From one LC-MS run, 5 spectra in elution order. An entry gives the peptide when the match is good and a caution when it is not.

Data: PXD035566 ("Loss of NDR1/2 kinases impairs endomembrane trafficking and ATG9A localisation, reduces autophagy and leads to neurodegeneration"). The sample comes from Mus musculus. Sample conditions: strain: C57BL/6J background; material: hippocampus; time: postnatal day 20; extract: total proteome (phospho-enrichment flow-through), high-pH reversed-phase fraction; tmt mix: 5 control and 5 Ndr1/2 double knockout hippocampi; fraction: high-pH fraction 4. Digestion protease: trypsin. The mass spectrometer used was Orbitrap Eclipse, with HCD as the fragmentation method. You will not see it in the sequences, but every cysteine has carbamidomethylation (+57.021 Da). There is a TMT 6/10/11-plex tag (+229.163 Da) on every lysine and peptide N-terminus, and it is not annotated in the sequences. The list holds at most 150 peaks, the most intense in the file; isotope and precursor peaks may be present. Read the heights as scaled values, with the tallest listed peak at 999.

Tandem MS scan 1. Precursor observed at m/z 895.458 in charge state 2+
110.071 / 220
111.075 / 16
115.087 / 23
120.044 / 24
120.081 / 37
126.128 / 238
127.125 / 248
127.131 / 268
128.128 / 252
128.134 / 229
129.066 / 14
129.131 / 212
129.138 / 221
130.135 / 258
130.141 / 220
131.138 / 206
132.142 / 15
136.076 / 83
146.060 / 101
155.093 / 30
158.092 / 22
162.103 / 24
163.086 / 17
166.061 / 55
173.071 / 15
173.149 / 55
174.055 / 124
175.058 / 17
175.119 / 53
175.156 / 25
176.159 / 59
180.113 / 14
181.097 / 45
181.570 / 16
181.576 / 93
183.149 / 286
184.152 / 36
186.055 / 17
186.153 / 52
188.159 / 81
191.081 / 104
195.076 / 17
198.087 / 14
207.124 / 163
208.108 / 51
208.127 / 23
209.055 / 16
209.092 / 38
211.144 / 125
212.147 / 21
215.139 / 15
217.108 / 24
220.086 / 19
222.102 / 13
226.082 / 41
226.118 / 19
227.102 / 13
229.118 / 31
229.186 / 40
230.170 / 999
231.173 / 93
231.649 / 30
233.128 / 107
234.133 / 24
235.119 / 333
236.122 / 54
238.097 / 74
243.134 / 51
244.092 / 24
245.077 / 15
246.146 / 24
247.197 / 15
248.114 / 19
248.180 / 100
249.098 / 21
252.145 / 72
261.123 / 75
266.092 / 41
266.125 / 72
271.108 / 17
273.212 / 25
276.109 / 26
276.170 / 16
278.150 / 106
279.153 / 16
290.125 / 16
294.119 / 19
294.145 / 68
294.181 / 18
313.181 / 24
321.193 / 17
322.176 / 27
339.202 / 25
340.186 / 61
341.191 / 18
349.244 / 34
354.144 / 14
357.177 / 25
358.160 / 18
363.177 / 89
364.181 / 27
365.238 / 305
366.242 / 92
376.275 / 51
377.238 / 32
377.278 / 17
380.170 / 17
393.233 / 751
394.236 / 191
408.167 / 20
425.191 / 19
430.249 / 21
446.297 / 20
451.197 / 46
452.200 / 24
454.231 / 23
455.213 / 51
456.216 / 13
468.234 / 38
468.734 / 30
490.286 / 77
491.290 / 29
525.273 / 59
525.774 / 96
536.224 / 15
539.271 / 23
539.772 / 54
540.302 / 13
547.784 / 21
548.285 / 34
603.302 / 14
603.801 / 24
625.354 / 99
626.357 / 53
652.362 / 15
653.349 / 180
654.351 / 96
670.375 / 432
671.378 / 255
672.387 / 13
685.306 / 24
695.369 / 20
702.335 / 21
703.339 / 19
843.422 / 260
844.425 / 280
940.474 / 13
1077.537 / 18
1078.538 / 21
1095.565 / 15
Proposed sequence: YPYW[Trp->Kynurenin]PHQPIENL
Certainty: high, 90%
Peak labels: 110.071 [imm(H)], 111.075 [imm(H) M+1], 126.128 [reporter], 127.125 [reporter], 127.131 [reporter], 128.128 [reporter], 128.134 [reporter], 129.131 [reporter], 129.138 [reporter], 130.135 [reporter], 130.141 [reporter], 131.138 [reporter], 132.142 [reporter M+1], 136.076 [imm(Y)], 229.118 [y2-NH3], 230.170 [whole tag], 231.173 [whole tag M+1], 246.146 [y2], 322.176 [internal-PIE-H2O], 339.202 [internal-QPI], 340.186 [internal-PIE], 341.191 [internal-PIE M+1], 357.177 [y3-H2O], 358.160 [y3-NH3], 363.177 [internal-PHQ], 364.181 [internal-PHQ M+1], 365.238 [a1], 366.242 [a1 M+1], 393.233 [b1], 394.236 [b1 M+1], 425.191 [internal-W[Trp->Kynurenin]PH], 451.197 [internal-PYW[Trp->Kynurenin]], 452.200 [internal-PYW[Trp->Kynurenin] M+1], 454.231 [internal-PIEN], 490.286 [b2], 491.290 [b2 M+1], 539.271 [b6²⁺], 603.302 [b7²⁺], 625.354 [a3], 626.357 [a3 M+1], 653.349 [b3], 654.351 [b3 M+1], 685.306 [internal-PYW[Trp->Kynurenin]PH], 695.369 [y6-H2O], 843.422 [b4], 844.425 [b4 M+1], 940.474 [b5], 1077.537 [b6], 1078.538 [b6 M+1]

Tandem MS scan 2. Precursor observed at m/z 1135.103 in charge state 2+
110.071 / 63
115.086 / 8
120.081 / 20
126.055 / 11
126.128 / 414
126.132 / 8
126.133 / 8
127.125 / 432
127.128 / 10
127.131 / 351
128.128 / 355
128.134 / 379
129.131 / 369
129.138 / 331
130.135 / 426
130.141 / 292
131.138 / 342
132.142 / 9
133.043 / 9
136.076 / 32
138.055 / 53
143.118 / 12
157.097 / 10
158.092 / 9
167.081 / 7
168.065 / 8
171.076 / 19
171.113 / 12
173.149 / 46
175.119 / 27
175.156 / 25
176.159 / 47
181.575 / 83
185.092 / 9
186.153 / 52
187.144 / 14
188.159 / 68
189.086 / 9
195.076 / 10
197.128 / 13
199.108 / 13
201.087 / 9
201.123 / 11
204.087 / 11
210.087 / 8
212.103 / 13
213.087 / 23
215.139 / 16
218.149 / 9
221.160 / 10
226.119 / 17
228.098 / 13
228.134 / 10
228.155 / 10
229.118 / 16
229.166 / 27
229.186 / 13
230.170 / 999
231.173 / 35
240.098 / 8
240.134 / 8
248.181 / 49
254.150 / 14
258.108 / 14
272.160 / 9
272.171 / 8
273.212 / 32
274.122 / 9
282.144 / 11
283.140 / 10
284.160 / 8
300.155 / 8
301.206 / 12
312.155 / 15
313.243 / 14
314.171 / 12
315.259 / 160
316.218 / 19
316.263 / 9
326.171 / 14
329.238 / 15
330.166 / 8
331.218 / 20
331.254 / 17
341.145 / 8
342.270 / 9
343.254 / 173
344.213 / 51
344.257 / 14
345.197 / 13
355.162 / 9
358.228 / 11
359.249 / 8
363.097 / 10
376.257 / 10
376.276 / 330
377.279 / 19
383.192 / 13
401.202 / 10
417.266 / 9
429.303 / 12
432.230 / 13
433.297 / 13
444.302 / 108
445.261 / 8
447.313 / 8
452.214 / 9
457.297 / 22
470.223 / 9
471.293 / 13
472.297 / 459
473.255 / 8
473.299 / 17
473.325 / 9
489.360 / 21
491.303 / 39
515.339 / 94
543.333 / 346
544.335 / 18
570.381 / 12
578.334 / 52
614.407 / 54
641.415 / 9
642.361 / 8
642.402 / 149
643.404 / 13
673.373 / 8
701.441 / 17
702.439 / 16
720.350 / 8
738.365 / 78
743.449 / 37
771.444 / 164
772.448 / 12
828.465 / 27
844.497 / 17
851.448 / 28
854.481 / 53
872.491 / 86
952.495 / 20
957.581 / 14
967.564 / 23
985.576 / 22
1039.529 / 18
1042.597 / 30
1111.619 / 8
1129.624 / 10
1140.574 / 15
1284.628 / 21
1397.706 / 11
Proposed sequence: LEAVETLGSTSTICSDK
Certainty: very high, 99%
Peak labels: 126.128 [reporter], 126.132 [reporter], 126.133 [reporter], 127.125 [reporter], 127.128 [reporter], 127.131 [reporter], 128.128 [reporter], 128.134 [reporter], 129.131 [reporter], 129.138 [reporter], 130.135 [reporter], 130.141 [reporter], 131.138 [reporter], 132.142 [reporter M+1], 133.043 [imm(C(cam))], 143.118 [internal-AV-CO], 171.076 [internal-ST-H2O], 171.113 [internal-AV], 187.144 [internal-TL-CO], 189.086 [internal-ST], 197.128 [internal-TL-H2O], 201.087 [internal-EA], 201.123 [internal-VE-CO], 215.139 [internal-TL], 229.118 [internal-VE], 230.170 [whole tag], 231.173 [whole tag M+1], 254.150 [internal-TLG-H2O], 272.160 [internal-TLG], 274.122 [internal-IC], 282.144 [internal-EAV-H2O], 300.155 [internal-EAV], 312.155 [internal-VET-H2O], 315.259 [a1], 316.263 [a1 M+1], 330.166 [internal-VET], 343.254 [b1], 344.257 [b1 M+1], 359.249 [y1-NH3], 363.097 [internal-CSD], 376.276 [y1], 377.279 [y1 M+1], 401.202 [internal-AVET], 444.302 [a2], 472.297 [b2], 473.299 [b2 M+1], 491.303 [y2], 515.339 [a3], 543.333 [b3], 544.335 [b3 M+1], 578.334 [y3], 614.407 [a4], 642.402 [b4], 643.404 [b4 M+1], 720.350 [y4-H2O], 738.365 [y4], 743.449 [a5], 771.444 [b5], 772.448 [b5 M+1], 844.497 [a6], 851.448 [y5], 854.481 [b6-H2O], 872.491 [b6], 952.495 [y6], 957.581 [a7], 967.564 [b7-H2O], 985.576 [b7], 1039.529 [y7], 1042.597 [b8], 1111.619 [b9-H2O], 1129.624 [b9], 1140.574 [y8], 1284.628 [y10], 1397.706 [y11]

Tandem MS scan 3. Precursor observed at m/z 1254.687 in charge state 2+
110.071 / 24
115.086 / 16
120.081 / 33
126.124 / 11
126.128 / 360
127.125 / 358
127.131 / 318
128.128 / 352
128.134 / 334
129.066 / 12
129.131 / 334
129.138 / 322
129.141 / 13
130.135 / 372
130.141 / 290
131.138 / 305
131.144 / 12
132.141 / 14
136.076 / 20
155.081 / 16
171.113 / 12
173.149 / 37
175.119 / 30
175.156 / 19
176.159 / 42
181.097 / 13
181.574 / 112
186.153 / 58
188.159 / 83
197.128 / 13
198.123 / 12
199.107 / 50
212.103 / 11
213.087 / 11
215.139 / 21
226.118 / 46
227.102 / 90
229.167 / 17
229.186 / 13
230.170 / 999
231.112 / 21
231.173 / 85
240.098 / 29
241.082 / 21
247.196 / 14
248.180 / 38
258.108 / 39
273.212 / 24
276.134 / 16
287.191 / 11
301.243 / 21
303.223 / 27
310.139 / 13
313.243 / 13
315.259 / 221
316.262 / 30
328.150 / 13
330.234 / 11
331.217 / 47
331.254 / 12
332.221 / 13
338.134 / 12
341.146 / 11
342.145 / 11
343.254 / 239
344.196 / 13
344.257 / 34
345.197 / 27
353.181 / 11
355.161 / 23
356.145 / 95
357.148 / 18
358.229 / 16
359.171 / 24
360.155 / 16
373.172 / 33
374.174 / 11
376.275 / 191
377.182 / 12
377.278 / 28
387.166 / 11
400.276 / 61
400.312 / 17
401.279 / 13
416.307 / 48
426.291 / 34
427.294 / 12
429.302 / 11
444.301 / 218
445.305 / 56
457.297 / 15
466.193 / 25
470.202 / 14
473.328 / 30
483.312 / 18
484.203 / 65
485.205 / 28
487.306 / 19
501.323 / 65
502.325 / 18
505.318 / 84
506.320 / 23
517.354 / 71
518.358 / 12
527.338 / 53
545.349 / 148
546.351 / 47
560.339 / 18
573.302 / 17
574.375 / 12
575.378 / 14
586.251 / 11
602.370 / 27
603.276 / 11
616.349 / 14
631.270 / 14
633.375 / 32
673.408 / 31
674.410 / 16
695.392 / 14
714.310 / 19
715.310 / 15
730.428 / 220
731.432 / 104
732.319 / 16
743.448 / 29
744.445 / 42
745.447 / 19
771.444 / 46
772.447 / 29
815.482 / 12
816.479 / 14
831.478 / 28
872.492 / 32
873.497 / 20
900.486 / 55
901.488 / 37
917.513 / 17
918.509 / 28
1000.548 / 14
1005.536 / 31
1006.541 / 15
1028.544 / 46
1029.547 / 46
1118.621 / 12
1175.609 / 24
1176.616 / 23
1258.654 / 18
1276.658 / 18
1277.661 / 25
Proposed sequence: ITTPEEQFTLISSTPQEK isolated at M+1
Certainty: very high, 99%
Peak labels: 120.081 [imm(F)], 126.124 [reporter], 126.128 [reporter], 127.125 [reporter], 127.131 [reporter], 128.128 [reporter], 128.134 [reporter], 129.131 [reporter], 129.138 [reporter], 129.141 [reporter], 130.135 [reporter], 130.141 [reporter], 131.138 [reporter], 131.144 [reporter], 132.141 [reporter M+1], 230.170 [whole tag], 231.173 [whole tag M+1], 310.139 [internal-TPE-H2O], 315.259 [a1], 316.262 [a1 M+1], 328.150 [internal-TPE], 338.134 [internal-PEE-H2O], 343.254 [b1], 344.257 [b1 M+1], 355.161 [internal-PQE], 356.145 [internal-PEE], 357.148 [internal-PEE M+1], 359.171 [internal-QFT-H2O], 373.172 [internal-SSTP], 374.174 [internal-SSTP M+1], 376.275 [y1], 377.182 [internal-QFT], 377.278 [y1 M+1], 416.307 [a2], 426.291 [b2-H2O], 427.294 [b2-H2O M+1], 444.301 [b2], 445.305 [b2 M+1], 484.203 [internal-PEEQ], 485.205 [internal-PEEQ M+1], 487.306 [y2-H2O], 505.318 [y2], 506.320 [y2 M+1], 517.354 [a3], 518.358 [a3 M+1], 527.338 [b3-H2O], 545.349 [b3], 546.351 [b3 M+1], 631.270 [internal-PEEQF], 633.375 [y3], 730.428 [y4], 731.432 [y4 M+1], 732.319 [internal-PEEQFT], 743.448 [a5], 744.445 [a5 M+1], 745.447 [a5 M+2], 771.444 [b5], 772.447 [b5 M+1], 831.478 [y5], 872.492 [a6], 873.497 [a6 M+1], 900.486 [b6], 901.488 [b6 M+1], 918.509 [y6], 1000.548 [a7], 1005.536 [y7], 1006.541 [y7 M+1], 1028.544 [b7], 1029.547 [b7 M+1], 1118.621 [y8], 1175.609 [b8], 1176.616 [b8 M+1], 1258.654 [b9-H2O], 1276.658 [b9], 1277.661 [b9 M+1]

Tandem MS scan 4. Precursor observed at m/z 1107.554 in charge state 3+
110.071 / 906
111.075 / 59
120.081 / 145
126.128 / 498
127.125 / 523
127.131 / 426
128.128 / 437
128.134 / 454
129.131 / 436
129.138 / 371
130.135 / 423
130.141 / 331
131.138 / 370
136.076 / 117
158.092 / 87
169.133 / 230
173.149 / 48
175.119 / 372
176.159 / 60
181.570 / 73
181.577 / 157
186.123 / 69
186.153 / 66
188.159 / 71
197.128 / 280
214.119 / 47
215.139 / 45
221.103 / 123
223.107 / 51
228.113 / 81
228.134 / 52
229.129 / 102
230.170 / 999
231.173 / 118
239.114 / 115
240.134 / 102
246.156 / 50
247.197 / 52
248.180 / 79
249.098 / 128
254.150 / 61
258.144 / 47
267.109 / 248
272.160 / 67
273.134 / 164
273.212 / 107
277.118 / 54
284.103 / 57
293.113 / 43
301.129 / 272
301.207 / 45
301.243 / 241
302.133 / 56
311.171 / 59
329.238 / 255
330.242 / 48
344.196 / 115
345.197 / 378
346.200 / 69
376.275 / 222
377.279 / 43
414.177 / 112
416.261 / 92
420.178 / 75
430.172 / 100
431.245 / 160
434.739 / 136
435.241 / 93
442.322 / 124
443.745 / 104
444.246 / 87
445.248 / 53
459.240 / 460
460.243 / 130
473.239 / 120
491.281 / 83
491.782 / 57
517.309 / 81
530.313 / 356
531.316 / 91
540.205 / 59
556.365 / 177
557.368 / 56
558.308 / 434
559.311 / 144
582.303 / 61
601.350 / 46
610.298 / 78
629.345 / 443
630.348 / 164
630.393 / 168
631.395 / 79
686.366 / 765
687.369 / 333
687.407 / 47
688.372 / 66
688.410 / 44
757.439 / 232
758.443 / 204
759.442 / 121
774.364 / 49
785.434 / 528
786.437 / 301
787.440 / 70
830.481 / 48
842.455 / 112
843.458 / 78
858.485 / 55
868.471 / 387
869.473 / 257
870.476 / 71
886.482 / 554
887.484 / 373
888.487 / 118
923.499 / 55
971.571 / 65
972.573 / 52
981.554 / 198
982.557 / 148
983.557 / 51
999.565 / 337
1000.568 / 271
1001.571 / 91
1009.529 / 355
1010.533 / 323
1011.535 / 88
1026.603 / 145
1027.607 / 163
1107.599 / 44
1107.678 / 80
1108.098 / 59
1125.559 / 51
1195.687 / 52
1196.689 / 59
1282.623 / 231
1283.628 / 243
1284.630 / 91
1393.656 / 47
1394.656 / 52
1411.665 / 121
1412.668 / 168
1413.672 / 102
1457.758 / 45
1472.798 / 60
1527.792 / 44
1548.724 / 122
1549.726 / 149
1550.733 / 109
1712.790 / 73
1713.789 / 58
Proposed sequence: DNVAGVTLPVFEHYHEGTDSYELTGLAR isolated at M+1
Certainty: very high, 99%
Peak labels: 110.071 [imm(H)], 111.075 [imm(H) M+1], 120.081 [imm(F)], 126.128 [reporter], 127.125 [reporter], 127.131 [reporter], 128.128 [reporter], 128.134 [reporter], 129.131 [reporter], 129.138 [reporter], 130.135 [reporter], 130.141 [reporter], 131.138 [reporter], 136.076 [imm(Y)], 158.092 [y1-NH3], 169.133 [internal-PV-CO], 175.119 [y1], 186.123 [internal-NV-CO], 197.128 [internal-PV], 214.119 [internal-NV], 215.139 [internal-TL], 228.134 [internal-VAG], 229.129 [y2-NH3], 230.170 [whole tag], 231.173 [whole tag M+1], 239.114 [internal-EH-CO], 240.134 [internal-GVT-H2O], 246.156 [y2], 249.098 [internal-EH-H2O], 254.150 [internal-LTG-H2O], 258.144 [internal-GVT], 267.109 [internal-EH], 272.160 [internal-LTG], 273.134 [internal-HY-CO], 277.118 [internal-FE], 293.113 [internal-YE], 301.129 [internal-HY], 302.133 [internal-HY M+1], 344.196 [internal-PVF], 345.197 [b1], 346.200 [b1 M+1], 414.177 [internal-FEH], 416.261 [y4], 430.172 [internal-EHY], 431.245 [a2], 459.240 [b2], 460.243 [b2 M+1], 473.239 [internal-PVFE], 517.309 [y5], 530.313 [a3], 531.316 [a3 M+1], 558.308 [b3], 559.311 [b3 M+1], 601.350 [a4], 610.298 [internal-PVFEH], 629.345 [b4], 630.348 [b4 M+1], 630.393 [y6], 631.395 [y6 M+1], 686.366 [b5], 687.369 [b5 M+1], 688.372 [b5 M+2], 757.439 [a6], 758.443 [a6 M+1], 759.442 [a6 M+2], 785.434 [b6], 786.437 [b6 M+1], 787.440 [b6 M+2], 858.485 [a7], 868.471 [b7-H2O], 869.473 [b7-H2O M+1], 870.476 [b7-H2O M+2], 886.482 [b7], 887.484 [b7 M+1], 888.487 [b7 M+2], 971.571 [a8], 972.573 [a8 M+1], 981.554 [b8-H2O], 982.557 [b8-H2O M+1], 983.557 [b8-H2O M+2], 999.565 [b8], 1000.568 [b8 M+1], 1001.571 [b8 M+2], 1009.529 [y9], 1010.533 [y9 M+1], 1011.535 [y9 M+2], 1195.687 [b10], 1196.689 [b10 M+1], 1282.623 [y12], 1283.628 [y12 M+1], 1284.630 [y12 M+2], 1393.656 [y13-H2O], 1394.656 [y13-H2O M+1], 1411.665 [y13], 1412.668 [y13 M+1], 1413.672 [y13 M+2], 1548.724 [y14], 1549.726 [y14 M+1], 1550.733 [y14 M+2]

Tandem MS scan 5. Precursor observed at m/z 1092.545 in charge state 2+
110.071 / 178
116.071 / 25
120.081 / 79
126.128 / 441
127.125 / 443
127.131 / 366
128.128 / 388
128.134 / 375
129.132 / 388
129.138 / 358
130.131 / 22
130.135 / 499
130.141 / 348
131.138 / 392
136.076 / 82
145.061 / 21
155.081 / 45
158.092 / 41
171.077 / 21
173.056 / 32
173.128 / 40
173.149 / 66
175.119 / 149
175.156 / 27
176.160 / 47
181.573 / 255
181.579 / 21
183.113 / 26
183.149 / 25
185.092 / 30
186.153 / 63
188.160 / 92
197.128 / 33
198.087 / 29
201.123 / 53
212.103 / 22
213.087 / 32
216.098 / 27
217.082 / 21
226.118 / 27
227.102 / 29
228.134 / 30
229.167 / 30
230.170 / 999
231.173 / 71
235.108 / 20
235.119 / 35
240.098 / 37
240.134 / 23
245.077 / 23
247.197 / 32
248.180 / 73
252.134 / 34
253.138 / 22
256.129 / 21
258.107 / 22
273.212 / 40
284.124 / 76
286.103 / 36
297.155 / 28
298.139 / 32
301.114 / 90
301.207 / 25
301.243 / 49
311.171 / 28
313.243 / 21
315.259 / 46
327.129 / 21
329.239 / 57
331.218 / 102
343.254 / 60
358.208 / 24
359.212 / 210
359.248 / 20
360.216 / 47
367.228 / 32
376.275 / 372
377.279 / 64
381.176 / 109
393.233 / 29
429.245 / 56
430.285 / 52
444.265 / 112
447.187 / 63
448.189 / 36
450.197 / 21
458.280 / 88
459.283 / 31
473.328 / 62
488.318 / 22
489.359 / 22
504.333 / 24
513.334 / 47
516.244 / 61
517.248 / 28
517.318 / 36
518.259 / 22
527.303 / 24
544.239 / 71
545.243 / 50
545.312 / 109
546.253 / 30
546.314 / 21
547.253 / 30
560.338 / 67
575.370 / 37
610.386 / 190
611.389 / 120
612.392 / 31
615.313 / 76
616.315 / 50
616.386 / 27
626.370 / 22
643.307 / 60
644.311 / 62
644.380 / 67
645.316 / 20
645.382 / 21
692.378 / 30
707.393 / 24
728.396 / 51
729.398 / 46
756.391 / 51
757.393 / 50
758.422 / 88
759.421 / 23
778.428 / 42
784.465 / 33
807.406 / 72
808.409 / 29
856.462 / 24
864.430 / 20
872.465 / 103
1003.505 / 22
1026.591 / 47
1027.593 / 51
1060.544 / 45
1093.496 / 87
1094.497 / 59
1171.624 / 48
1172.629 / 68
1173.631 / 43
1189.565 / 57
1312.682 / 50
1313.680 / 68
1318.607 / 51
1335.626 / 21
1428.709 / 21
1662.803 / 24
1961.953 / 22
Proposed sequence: EVSFDGNDLENM[Oxidation]VLSLR isolated at M+1
Certainty: moderate, 70%
Peak labels: 120.081 [imm(F)], 126.128 [reporter], 127.125 [reporter], 127.131 [reporter], 128.128 [reporter], 128.134 [reporter], 129.132 [reporter], 129.138 [reporter], 130.131 [reporter], 130.135 [reporter], 130.141 [reporter], 131.138 [reporter], 158.092 [y1-NH3], 175.119 [y1], 230.170 [whole tag], 231.173 [whole tag M+1], 331.218 [a1], 358.208 [y3-NH3], 359.212 [b1], 360.216 [b1 M+1], 430.285 [a2], 458.280 [b2], 459.283 [b2 M+1], 488.318 [y4], 517.318 [a3], 527.303 [b3-H2O], 545.312 [b3], 546.314 [b3 M+1], 692.378 [b4], 784.465 [y7-CH4SO], 807.406 [b5], 808.409 [b5 M+1], 864.430 [b6], 1026.591 [y9-CH4SO], 1027.593 [y9-CH4SO M+1], 1189.565 [b9-NH3], 1312.682 [y12-CH4SO], 1313.680 [y12-CH4SO M+1], 1318.607 [b10-NH3], 1335.626 [b10]